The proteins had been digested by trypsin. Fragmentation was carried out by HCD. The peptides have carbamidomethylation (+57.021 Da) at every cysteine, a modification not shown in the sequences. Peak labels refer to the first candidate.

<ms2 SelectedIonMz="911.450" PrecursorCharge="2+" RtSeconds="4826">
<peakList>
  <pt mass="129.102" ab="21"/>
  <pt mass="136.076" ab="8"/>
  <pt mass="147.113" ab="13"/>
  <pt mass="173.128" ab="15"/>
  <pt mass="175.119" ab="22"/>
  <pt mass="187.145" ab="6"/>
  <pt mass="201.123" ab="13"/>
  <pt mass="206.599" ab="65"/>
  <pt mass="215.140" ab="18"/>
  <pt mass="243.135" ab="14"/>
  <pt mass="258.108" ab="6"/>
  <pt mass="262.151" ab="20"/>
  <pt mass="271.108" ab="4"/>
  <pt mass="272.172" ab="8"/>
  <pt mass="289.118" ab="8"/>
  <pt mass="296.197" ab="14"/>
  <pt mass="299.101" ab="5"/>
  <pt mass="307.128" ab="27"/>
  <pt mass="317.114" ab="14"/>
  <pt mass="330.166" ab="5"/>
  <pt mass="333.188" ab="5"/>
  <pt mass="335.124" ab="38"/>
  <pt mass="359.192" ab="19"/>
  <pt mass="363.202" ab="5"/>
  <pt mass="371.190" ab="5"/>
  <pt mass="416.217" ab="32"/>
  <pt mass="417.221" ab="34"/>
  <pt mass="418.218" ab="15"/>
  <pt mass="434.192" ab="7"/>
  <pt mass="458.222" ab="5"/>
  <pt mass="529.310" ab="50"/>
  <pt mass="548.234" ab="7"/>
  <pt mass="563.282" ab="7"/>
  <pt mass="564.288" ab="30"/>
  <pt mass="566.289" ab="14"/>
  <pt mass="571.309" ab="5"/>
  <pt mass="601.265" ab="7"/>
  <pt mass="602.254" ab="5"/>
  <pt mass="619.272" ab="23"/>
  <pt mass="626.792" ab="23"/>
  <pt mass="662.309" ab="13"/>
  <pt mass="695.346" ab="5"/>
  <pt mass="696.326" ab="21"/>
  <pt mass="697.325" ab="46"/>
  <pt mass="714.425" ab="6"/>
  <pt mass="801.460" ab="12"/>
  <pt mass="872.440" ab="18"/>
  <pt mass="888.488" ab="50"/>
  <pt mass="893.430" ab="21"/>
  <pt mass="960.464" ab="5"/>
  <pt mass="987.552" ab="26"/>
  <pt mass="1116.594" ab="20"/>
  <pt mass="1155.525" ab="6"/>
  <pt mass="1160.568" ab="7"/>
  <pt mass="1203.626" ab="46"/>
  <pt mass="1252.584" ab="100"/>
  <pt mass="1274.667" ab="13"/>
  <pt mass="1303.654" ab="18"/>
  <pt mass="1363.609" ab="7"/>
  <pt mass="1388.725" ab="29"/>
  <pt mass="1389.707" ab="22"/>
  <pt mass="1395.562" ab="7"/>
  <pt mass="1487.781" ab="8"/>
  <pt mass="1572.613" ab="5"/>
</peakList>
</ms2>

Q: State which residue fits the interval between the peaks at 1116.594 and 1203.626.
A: Peak-to-peak difference 87.032; matches serine (S), residue mass 87.032.

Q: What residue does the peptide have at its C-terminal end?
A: Arginine (R).

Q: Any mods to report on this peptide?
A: Yes, it has acetylation on the N-terminus.

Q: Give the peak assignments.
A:
imm. Y 136.076
y1 175.119
a2 307.128
b2-H2O 317.114
y3 333.188
b2 335.124
b3 434.192
y5 529.310
b4 548.234
b5-H2O 601.265
b5 619.272
y7 714.425
y8 801.460
y9 888.488
y10 987.552
y11 1116.594
y12 1203.626
y13 1274.667
y15 1487.781

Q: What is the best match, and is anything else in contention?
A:
1) (ac)-EYVNASEVSSGKPVSAR - 0.99

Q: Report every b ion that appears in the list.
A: b2, b3, b4 and b5.

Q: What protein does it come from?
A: Zinc finger protein 185 (ZNF185, O15231), residues 580 to 596.

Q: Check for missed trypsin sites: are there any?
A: No site was missed.

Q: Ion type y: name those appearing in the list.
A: y1, y3, y5, y7, y8, y9, y10, y11, y12, y13 and y15.